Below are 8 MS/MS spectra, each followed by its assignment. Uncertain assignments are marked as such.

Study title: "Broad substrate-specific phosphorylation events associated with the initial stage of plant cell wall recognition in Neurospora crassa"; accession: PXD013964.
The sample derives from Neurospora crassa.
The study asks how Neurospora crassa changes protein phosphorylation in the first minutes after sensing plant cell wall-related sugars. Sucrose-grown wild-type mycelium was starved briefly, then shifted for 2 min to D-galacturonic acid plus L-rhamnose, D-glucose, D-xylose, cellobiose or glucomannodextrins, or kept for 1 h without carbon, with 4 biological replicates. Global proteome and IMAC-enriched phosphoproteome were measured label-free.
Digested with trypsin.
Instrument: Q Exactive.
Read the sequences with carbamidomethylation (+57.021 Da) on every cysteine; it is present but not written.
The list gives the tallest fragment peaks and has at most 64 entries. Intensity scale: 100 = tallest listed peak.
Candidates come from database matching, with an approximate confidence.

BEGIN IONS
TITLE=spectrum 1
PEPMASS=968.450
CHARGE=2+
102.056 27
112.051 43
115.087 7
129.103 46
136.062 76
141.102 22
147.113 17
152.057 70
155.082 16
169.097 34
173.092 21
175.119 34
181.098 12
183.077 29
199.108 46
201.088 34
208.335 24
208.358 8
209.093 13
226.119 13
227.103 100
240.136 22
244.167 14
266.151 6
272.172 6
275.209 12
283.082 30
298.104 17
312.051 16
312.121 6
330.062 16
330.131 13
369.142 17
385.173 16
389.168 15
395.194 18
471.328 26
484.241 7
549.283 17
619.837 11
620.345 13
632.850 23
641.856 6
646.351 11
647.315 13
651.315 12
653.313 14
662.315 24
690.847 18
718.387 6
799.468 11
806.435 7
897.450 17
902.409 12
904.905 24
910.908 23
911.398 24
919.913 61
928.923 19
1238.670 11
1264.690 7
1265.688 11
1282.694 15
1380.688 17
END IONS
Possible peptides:
1. EAEPEPASEVASTS(ph)PVKK - 0.65
2. EAEPEPASEVAS(ph)TSPVKK - 0.15
3. EAEPEPASEVAST(ph)SPVKK - 0.15
The doubt is over which residue is modified.
Taxon: Neurospora crassa
Assigned peaks, assuming the first: a1 at 102.056; y1-H2O at 129.103; y1 at 147.113; a2 at 173.092; b2-H2O at 183.077; b2 at 201.088; y2 at 275.209; b3-H2O at 312.121; b3 at 330.131; y4 at 471.328; y13-H3PO4++ at 641.856; y13++ at 690.847; y8-H3PO4 at 799.468; y8 at 897.450; y13-H3PO4 at 1282.694; y13 at 1380.688

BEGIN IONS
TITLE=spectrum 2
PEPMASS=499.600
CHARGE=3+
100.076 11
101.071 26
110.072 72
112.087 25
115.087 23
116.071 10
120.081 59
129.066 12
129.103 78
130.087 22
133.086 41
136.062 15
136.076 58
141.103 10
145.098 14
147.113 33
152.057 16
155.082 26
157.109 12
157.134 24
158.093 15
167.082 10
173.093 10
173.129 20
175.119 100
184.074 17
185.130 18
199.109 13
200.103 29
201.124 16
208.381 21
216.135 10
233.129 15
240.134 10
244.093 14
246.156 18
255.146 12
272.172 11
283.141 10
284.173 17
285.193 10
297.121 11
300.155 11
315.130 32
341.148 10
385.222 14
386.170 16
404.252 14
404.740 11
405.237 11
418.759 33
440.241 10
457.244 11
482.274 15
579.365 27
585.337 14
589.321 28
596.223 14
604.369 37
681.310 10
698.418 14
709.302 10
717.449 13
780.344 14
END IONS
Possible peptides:
1. SRS(ph)QGLALSLGSLK - 0.45
2. S(ph)RSQGLALSLGSLK - 0.45
The doubt is over which residue is modified.
Taxon: Neurospora crassa
Assigned peaks, assuming the first: Q immonium at 101.071; R-NH3 immonium at 112.087; y1-H2O at 129.103; y1-NH3 at 130.087; y1 at 147.113; y4 at 404.252; b5 at 596.223; y6 at 604.369; a6 at 681.310; b6 at 709.302; y7 at 717.449; b7 at 780.344

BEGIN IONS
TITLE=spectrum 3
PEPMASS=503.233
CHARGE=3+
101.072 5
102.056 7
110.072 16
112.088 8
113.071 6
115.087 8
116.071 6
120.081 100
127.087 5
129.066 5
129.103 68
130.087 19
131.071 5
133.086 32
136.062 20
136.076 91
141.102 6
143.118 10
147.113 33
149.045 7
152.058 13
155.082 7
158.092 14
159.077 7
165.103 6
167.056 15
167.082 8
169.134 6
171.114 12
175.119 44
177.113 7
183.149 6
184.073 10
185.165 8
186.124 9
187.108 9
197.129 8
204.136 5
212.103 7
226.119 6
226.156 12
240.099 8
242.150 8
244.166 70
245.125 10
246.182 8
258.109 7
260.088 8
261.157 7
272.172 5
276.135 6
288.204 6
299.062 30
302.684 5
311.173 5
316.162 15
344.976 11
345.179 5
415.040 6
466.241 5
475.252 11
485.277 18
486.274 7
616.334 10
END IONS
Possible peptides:
1. GKSAAS(ph)FYSDGIPK - 0.50
2. GKS(ph)AASFYSDGIPK - 0.20
3. GKSAASFY(ph)SDGIPK - 0.15
The doubt is over which residue is modified.
Taxon: Neurospora crassa
Assigned peaks, assuming the first: F immonium at 120.081; y1-H2O at 129.103; y1-NH3 at 130.087; Y immonium at 136.076; y1 at 147.113; b2 at 186.124; y2-H2O at 226.156; y2 at 244.166; SDG internal at 260.088; b7-H3PO4++ at 316.162; y6 at 616.334

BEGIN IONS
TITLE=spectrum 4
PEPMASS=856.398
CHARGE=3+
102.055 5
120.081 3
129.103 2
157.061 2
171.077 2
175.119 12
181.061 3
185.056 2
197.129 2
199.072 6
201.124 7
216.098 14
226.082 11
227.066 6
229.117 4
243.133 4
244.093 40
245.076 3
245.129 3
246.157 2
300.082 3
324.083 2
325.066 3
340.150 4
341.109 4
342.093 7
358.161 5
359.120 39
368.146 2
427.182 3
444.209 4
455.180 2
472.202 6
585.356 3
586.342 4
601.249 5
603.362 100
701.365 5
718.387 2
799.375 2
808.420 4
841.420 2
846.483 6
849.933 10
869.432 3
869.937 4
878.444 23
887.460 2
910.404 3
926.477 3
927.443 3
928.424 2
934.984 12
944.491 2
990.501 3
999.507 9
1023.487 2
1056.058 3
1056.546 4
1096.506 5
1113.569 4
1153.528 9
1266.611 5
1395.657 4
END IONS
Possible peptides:
1. NEDIELGPAEGRGS(ph)TDKDPFLAR - 0.60
2. NEDIELGPAEGRGST(ph)DKDPFLAR - 0.35
The doubt is over which residue is modified.
Taxon: Neurospora crassa
Assigned peaks, assuming the first: E immonium at 102.055; F immonium at 120.081; y1 at 175.119; DI-CO internal at 201.124; a2 at 216.098; b2-H2O at 226.082; b2-NH3 at 227.066; DI internal at 229.117; IE internal at 243.133; b2 at 244.093; ED internal at 245.076; PF internal at 245.129; y2 at 246.157; EDI-H2O internal at 340.150; b3-H2O at 341.109; b3-NH3 at 342.093; EDI internal at 358.161; b3 at 359.120; a4 at 444.209; b4-NH3 at 455.180; b4 at 472.202; y5-NH3 at 586.342; b5 at 601.249; y5 at 603.362; y6-NH3 at 701.365; y6 at 718.387; y7 at 846.483; y16-H3PO4++ at 849.933; y17-H3PO4++ at 878.444; y18-H3PO4++ at 934.984; y8-NH3 at 944.491; y19-H3PO4++ at 999.507; y20-H3PO4++ at 1056.058; y21-H3PO4++ at 1113.569

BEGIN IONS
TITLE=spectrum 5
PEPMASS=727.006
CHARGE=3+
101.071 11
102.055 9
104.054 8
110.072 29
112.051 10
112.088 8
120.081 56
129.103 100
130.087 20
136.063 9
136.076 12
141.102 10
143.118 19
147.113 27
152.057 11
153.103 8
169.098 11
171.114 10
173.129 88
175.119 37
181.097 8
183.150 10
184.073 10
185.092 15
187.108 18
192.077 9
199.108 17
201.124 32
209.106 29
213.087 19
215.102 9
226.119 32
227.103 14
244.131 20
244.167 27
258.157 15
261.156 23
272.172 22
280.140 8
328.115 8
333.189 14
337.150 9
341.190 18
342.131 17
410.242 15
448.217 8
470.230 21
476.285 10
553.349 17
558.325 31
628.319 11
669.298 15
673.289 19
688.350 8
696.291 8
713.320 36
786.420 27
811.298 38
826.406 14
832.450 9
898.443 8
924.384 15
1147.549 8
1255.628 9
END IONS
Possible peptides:
1. RTT(ph)EQDIPEDKPMPTVNK - 0.85
2. RT(ph)TEQDIPEDKPMPTVNK - 0.10
The doubt is over which residue is modified.
Matched intensity: 37%
Taxon: Neurospora crassa
Assigned peaks, assuming the first: Q immonium at 101.071; E immonium at 102.055; M immonium at 104.054; R-NH3 immonium at 112.088; y1-H2O at 129.103; y1-NH3 at 130.087; y1 at 147.113; y2-NH3 at 244.131; b2 at 258.157; y2 at 261.156; b3-H3PO4 at 341.190; PED internal at 342.131; y5 at 558.325; y11++ at 628.319; b6-H3PO4 at 713.320; y7 at 786.420; b6 at 811.298; b7-H3PO4 at 826.406; b7 at 924.384; y11 at 1255.628

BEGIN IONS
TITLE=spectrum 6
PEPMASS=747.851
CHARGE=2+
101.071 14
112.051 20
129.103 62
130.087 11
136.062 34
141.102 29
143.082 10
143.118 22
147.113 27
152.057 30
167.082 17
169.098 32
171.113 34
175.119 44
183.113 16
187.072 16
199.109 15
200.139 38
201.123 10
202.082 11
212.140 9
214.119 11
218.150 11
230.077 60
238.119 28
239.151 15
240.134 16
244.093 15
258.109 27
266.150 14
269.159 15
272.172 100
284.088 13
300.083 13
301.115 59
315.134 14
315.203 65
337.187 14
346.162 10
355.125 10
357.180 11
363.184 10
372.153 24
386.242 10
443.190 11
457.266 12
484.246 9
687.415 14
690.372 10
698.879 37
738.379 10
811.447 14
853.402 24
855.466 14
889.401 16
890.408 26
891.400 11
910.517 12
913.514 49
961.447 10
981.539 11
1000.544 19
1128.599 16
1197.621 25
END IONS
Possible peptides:
1. NDAAAVNLTATT(ph)PR - 0.60
2. NDAAAVNLT(ph)ATTPR - 0.25
3. NDAAAVNLTAT(ph)TPR - 0.10
The doubt is over which residue is modified.
Taxon: Neurospora crassa
Assigned peaks, assuming the first: y1 at 175.119; a2 at 202.082; AAA internal at 214.119; b2 at 230.077; DAA internal at 258.109; y2 at 272.172; b3-NH3 at 284.088; b3 at 301.115; b4-NH3 at 355.125; b4 at 372.153; b5 at 443.190; b9-NH3 at 853.402; y8-H3PO4 at 855.466

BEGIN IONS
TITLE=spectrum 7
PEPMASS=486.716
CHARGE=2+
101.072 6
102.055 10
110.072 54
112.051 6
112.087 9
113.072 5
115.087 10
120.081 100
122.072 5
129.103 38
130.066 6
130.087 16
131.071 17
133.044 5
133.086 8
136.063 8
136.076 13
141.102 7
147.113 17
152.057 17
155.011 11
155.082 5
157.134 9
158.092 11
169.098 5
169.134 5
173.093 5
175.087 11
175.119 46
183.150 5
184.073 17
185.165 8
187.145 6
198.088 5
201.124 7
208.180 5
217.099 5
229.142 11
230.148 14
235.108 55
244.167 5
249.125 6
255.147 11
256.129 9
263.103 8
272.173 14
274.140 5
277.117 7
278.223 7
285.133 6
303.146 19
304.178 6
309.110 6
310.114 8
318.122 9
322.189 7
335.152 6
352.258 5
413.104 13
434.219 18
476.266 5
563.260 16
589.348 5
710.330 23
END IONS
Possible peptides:
1. DFFEVCR - 0.99
Matched intensity: 38%
Taxon: Neurospora crassa
Assigned peaks: E immonium at 102.055; R-NH3 immonium at 112.087; F immonium at 120.081; C(cam) immonium at 133.044; y1-NH3 at 158.092; y1 at 175.119; a2 at 235.108; b2 at 263.103; y2-NH3 at 318.122; y2 at 335.152; y3 at 434.219; y4 at 563.260; y5 at 710.330

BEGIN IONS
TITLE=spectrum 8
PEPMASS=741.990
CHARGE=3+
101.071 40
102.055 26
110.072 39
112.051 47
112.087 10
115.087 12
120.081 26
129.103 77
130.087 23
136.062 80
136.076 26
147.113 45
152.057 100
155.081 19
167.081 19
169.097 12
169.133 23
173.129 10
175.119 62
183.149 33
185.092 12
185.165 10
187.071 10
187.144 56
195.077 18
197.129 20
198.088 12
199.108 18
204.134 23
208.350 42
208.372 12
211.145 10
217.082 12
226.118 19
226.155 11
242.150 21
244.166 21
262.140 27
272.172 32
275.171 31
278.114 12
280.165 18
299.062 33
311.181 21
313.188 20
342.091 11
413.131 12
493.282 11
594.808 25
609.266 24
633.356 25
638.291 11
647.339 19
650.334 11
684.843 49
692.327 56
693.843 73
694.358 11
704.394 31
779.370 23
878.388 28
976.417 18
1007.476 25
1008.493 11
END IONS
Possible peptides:
1. LQAAHEEVELQAS(ph)EPTS(ph)PK - 0.55
2. LQAAHEEVELQAS(ph)EPT(ph)SPK - 0.30
The doubt is over which residue is modified.
Taxon: Neurospora crassa
Assigned peaks, assuming the first: Q immonium at 101.071; E immonium at 102.055; H immonium at 110.072; y1-H2O at 129.103; y1-NH3 at 130.087; y1 at 147.113; y2-H2O at 226.155; b2 at 242.150; y2 at 244.166; b3 at 313.188; y5 at 609.266; b7 at 779.370; b9 at 1007.476